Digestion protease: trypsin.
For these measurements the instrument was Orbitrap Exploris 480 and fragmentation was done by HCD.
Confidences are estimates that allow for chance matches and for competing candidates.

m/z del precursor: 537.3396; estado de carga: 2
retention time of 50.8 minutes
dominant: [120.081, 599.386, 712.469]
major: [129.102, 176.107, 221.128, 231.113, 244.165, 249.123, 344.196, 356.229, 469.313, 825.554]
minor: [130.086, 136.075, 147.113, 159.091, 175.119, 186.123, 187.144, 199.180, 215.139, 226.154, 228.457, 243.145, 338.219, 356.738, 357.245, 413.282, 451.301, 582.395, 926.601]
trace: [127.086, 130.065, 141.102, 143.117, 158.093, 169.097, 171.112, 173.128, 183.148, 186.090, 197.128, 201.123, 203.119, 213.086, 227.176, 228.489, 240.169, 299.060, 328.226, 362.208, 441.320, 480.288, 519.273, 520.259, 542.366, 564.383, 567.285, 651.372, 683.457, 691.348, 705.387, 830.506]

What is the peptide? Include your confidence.
  FTILGGKLPK: 0.99

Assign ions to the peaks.
ion	m/z
immonium F	120.081
y1-H2O	129.102
y1-NH3	130.086
internal-LG-CO	143.117
y1	147.113
internal-LG	171.112
internal-GK	186.123
internal-TI-CO	187.144
internal-TI-H2O	197.128
internal-IL-CO	199.180
internal-TI	215.139
a2	221.128
y2-H2O	226.154
internal-IL	227.176
b2-H2O	231.113
internal-GGK	243.145
y2	244.165
b2	249.123
b3-H2O	344.196
internal-LGGK	356.229
y7++	356.738
y3	357.245
b3	362.208
y8++	413.282
y5	542.366
y6	599.386
y7	712.469
y8	825.554
b8	830.506
y9	926.601